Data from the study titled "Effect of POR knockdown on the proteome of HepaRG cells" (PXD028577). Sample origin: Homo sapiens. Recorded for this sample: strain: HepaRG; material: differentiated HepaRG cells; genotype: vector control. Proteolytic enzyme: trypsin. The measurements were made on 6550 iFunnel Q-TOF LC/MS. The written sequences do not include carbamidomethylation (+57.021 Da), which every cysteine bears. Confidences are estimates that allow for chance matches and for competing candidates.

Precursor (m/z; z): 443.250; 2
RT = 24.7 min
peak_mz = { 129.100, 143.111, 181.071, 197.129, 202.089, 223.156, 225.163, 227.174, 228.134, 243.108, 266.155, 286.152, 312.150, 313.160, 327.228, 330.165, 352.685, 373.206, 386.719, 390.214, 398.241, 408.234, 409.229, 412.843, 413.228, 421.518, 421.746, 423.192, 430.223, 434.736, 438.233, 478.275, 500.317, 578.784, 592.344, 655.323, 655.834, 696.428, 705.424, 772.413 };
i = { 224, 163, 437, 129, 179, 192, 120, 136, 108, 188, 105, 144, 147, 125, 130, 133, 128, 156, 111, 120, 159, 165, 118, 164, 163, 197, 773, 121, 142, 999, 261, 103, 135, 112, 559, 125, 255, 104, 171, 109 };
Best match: (carb)-HILANFK - 0.85
Mods: carbamylation on the N-terminus
Elemental formula: C41H64N12O10
Share of listed intensity explained: 29%
Bond coverage: 3 of 6
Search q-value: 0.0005
Observed mass: 884.485 Da
Stretches of unproven order: L3-A4, N5-K7
Peaks accounted for: y5 = 592.344, y6 = 705.424, b1 = 181.071, b4 = 478.275, y3-H2O = 390.214, precursor-NH3++ = 434.736